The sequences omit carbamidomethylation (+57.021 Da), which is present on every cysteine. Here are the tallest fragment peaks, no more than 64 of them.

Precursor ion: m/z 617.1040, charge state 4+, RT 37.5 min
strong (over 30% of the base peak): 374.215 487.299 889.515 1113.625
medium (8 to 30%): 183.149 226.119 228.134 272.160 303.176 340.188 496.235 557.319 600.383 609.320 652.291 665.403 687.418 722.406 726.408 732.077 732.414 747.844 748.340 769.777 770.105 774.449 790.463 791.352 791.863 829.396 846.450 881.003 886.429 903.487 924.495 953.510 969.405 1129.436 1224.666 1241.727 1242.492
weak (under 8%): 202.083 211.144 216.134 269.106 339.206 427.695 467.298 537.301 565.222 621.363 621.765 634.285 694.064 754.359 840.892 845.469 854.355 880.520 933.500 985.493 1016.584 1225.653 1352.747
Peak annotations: 183.149 [internal-PI-CO], 202.083 [internal-NS], 211.144 [internal-PI], 216.134 [internal-SK], 226.119 [internal-PQ], 228.134 [internal-LN], 272.160 [b3+], 303.176 [y2+], 340.188 [internal-PIE], 374.215 [y3+], 467.298 [internal-PQLK], 487.299 [y4+], 537.301 [internal-PTPQL], 557.319 [y10++], 600.383 [y5+], 621.363 [y11++], 665.403 [internal-PTPQLK], 687.418 [y6+], 694.064 [y19+++], 732.077 [y20+++], 732.414 [y20+++ isotope], 769.777 [y21+++], 770.105 [y21+++ isotope], 774.449 [y7+], 790.463 [y14++], 880.520 [y16-H2O++], 881.003 [y16-NH3++], 889.515 [y16++], 903.487 [y8+], 924.495 [b18-H2O++], 933.500 [b18++], 1016.584 [y9+], 1113.625 [y10+], 1224.666 [b12+], 1241.727 [y11+], 1352.747 [b13+]
Assignment: SALNSSKPTPQLKPIESSILAQR (confidence 0.99)
Calculated mass: 2464.3649 Da
Error: +8.9 ppm
Share of listed intensity explained: 69%
Organism: Homo sapiens
Measured neutral mass: 2464.387 Da
Residues whose order the peaks leave open: S1-A2, S5-K7, P8-T9, P10-L12, Q22-R23

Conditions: The material is from Homo sapiens. Human cell lysate tryptic digest; online SCX (homemade column, salt steps 5–500 mM plus flow-through) to trap to 50 cm EASY-Spray C18 RP UHPLC, or 1D RP gradients 45–600 min; Q Exactive DDA. Experimental condition: run type: fraction series; material: cell lysate tryptic digest; method: 2D SCX-RP UHPLC-MS/MS, short gradients; fraction: SCX 500 mM salt step. Fragmentation mode: HCD.